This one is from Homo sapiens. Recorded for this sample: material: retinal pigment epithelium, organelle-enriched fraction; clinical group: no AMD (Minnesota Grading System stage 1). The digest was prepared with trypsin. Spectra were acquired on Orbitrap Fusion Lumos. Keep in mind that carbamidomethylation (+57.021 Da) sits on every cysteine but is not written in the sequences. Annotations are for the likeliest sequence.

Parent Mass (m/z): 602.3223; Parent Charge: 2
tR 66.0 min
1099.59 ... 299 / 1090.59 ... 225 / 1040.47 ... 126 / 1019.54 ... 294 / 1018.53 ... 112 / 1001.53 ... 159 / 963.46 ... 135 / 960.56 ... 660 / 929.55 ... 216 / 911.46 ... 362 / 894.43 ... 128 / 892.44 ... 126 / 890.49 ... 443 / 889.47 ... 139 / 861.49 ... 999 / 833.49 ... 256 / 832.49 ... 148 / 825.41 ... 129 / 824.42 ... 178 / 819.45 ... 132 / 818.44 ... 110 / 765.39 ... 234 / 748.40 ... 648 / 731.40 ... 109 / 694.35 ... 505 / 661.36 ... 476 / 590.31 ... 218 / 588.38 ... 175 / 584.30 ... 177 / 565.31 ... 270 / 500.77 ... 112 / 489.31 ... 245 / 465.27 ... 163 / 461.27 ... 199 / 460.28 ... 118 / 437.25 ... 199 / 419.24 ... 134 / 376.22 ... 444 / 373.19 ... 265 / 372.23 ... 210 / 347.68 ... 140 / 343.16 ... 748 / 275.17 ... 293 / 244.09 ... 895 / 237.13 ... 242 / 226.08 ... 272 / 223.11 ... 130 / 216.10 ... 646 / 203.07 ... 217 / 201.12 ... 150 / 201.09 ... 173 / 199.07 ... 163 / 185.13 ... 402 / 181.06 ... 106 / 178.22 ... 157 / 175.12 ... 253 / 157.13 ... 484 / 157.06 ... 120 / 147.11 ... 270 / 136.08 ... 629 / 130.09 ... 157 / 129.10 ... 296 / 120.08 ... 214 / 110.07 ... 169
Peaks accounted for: 147.11 is y1 +K, 275.17 is y2 +Q, 376.22 is y3 +T, 489.31 is y4 +L, 588.38 is y5 +V, 748.40 is y6 +C, 861.49 is y7 +L, 960.56 is y8 +V, 244.09 is b2 +NE, 343.16 is b3 +V, 129.10 is y1-H2O, 130.09 is y1-NH3, 226.08 is b2-H2O, 911.46 is b8-H2O, 216.10 is a2, 373.19 is int(VLC)
Call: NEVLCVLTQK (0.99)
Molecular formula: C51H90N14O17S | Monoisotopic mass: 1202.6329 Da | Mass error: -2.4 ppm | Backbone bonds with an ion: 8 of 9 | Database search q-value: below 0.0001 | Source protein: Gasdermin-E (GSDME, O60443) | Organism: Homo sapiens | Residues the ladder does not order: N1-E2